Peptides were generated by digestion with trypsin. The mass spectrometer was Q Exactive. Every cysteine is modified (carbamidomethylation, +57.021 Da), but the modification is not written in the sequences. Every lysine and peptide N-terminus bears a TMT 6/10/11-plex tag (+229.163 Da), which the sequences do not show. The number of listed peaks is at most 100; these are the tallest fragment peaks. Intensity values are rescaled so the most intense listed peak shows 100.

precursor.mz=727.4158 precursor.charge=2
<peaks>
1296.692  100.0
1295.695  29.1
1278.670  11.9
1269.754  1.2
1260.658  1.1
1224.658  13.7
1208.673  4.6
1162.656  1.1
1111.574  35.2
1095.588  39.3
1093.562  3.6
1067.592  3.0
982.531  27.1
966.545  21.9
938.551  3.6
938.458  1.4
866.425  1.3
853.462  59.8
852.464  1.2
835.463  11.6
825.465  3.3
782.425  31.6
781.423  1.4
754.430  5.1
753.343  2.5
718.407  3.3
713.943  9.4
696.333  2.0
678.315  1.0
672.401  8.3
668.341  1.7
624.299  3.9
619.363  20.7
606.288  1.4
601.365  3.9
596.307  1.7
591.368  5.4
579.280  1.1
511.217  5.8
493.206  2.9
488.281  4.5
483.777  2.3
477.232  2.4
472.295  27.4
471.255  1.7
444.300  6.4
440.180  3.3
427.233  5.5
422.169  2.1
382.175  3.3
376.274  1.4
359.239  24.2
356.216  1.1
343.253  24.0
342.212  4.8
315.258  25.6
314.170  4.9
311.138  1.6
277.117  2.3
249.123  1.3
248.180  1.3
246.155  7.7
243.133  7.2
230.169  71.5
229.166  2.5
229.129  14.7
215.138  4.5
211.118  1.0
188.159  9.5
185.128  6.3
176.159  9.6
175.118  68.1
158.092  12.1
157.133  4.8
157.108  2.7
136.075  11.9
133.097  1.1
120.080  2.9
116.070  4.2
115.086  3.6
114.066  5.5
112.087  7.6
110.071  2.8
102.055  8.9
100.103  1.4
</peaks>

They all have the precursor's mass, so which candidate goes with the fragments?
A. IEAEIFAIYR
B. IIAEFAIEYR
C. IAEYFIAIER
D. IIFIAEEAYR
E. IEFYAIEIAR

IEFYAIEIAR, option E.

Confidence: secure
Fragment assignments: immonium E 102.055; immonium R-NH3 112.087; immonium F 120.080; immonium Y 136.075; y1-H2O 157.108; internal AI-CO 157.133; y1-NH3 158.092; y1 175.118; internal AI 185.128; internal IE-CO 215.138; y2-NH3 229.129; intact tag 230.169; internal IE 243.133; y2 246.155; internal EF-CO 249.123; internal EF 277.117; internal FY 311.138; internal AIE 314.170; a1 315.258; y3-NH3 342.212; b1 343.253; internal IEI 356.216; y3 359.239; internal FYA 382.175; internal EFY-H2O 422.169; internal EFY 440.180; a2 444.300; y4-NH3 471.255; b2 472.295; internal YAIE 477.232; y4 488.281; internal EFYA 511.217; a3 591.368; y5 601.365; b3 619.363; y6 672.401; precursor-H2O++ 718.407; a4 754.430; b4 782.425; a5 825.465; y7 835.463; b5 853.462; a6 938.551; b6 966.545; y8 982.531; a7 1067.592; y9-H2O 1093.562; b7 1095.588; y9 1111.574; b8 1208.673